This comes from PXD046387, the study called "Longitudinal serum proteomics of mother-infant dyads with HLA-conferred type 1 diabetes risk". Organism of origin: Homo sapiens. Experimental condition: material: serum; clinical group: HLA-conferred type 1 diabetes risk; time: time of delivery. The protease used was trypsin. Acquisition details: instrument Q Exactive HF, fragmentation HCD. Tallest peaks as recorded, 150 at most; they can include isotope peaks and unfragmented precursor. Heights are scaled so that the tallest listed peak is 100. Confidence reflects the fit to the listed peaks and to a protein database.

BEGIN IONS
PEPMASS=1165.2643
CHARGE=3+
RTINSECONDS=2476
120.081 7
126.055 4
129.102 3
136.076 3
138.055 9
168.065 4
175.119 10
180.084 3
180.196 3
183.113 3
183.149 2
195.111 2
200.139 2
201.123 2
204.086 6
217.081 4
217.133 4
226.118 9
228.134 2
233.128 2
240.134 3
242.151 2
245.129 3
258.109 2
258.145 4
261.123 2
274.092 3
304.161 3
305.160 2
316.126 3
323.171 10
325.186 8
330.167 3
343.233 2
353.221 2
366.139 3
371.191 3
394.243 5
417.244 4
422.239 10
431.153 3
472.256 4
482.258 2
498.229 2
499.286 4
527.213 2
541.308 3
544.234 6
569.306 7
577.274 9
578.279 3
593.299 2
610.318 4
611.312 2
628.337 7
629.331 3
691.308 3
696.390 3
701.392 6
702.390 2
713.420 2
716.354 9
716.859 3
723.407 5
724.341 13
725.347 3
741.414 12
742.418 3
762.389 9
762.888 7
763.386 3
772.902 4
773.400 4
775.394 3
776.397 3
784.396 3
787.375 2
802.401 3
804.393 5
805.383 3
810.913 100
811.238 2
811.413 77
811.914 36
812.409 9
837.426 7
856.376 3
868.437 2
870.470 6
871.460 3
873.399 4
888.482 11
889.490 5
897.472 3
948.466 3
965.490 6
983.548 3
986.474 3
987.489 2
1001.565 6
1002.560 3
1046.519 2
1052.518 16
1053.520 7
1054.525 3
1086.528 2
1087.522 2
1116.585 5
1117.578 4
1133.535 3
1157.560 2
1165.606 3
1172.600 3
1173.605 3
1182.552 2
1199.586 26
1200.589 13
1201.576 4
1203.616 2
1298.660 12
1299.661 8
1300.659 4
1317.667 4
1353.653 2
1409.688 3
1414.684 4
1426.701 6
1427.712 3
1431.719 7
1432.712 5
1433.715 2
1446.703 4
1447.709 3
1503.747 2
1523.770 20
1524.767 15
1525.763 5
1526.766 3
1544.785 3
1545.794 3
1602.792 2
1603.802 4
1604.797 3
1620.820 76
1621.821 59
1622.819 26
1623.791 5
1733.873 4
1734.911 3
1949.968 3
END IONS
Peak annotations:
* 175.119 = y1 +R
* 304.161 = y2 +E
* 417.244 = y3 +L
* 577.274 = y4 +C(cam)
* 724.341 = y5 +F
* 837.426 = y6 +L
* 965.490 = y7 +Q
* 1052.518 = y8 +S
* 1199.586 = y9 +F
* 1298.660 = y10 +V
* 1426.701 = y11 +Q
* 1523.770 = y12 +P
* 762.389 = y12++
* 1620.820 = y13 +P
* 810.913 = y13++
* 1733.873 = y14 +L
* 1949.968 = y16 +SE
* 258.145 = b3 +LGS
* 499.286 = b5 +LQ
* 628.337 = b6 +E
* 741.414 = b7 +L
* 888.482 = b8 +F
* 1001.565 = b9 +L
* 1116.585 = b10 +D
* 1203.616 = b11 +S
* 1317.667 = b12 +N
* 1431.719 = b13 +N
* 1544.785 = b14 +I
* 948.466 = y7-NH3
* 1182.552 = y9-NH3
* 1409.688 = y11-NH3
* 1602.792 = y13-H2O
* 1603.802 = y13-NH3
* 802.401 = y13-NH3++
* 240.134 = b3-H2O
* 353.221 = b4-H2O
* 482.258 = b5-NH3
* 610.318 = b6-H2O
* 611.312 = b6-NH3
* 723.407 = b7-H2O
* 870.470 = b8-H2O
* 871.460 = b8-NH3
* 983.548 = b9-H2O
* 1414.684 = b13-NH3
* 713.420 = a7
* 183.113 = internal SL-H2O
* 195.111 = internal PP
* 200.139 = internal NI-CO
* 201.123 = internal SL
* 217.081 = internal SE
* 226.118 = internal PQ
* 228.134 = internal NI
* 242.151 = internal LQ
* 258.109 = internal QE
* 316.126 = internal SNN
* 323.171 = internal PPQ
* 325.186 = internal PQV
* 330.167 = internal ISE
* 371.191 = internal LQE
* 422.239 = internal PPQV
* 431.153 = internal DSNN
* 472.256 = internal PQVF
* 569.306 = internal PPQVF
* 120.081 = imm F
* 578.279 = y4 M+1
* 725.347 = y5 M+1
* 742.418 = b7 M+1
* 762.888 = y12++ M+1
* 763.386 = y12++ M+2
* 811.413 = y13++ M+1
* 811.914 = y13++ M+2
* 812.409 = y13++ M+3
* 889.490 = b8 M+1
* 1002.560 = b9 M+1
* 1053.520 = y8 M+1
* 1054.525 = y8 M+2
* 1200.589 = y9 M+1
* 1299.661 = y10 M+1
* 1300.659 = y10 M+2
* 1427.712 = y11 M+1
* 1432.712 = b13 M+1
* 1433.715 = b13 M+2
* 1524.767 = y12 M+1
* 1525.763 = y12 M+2
* 1526.766 = y12 M+3
* 1545.794 = b14 M+1
* 1604.797 = y13-NH3 M+1
* 1621.821 = y13 M+1
* 1622.819 = y13 M+2
Possible peptides:
1. LGSLQELFLDSNNISELPPQVFSQLFC(cam)LER (prob. 0.99)
PTMs: carbamidomethylation on C27
Theoretical neutral mass: 3492.7599 Da
Error: +3.2 ppm
Intensity explained: 81%
From protein: Carboxypeptidase N subunit 2 (CPN2, P22792)
Position in protein: 216-245
Measured neutral mass: 3492.771 Da
Order not fixed by the main ion series: L1-S3, L4-Q5, S15-E16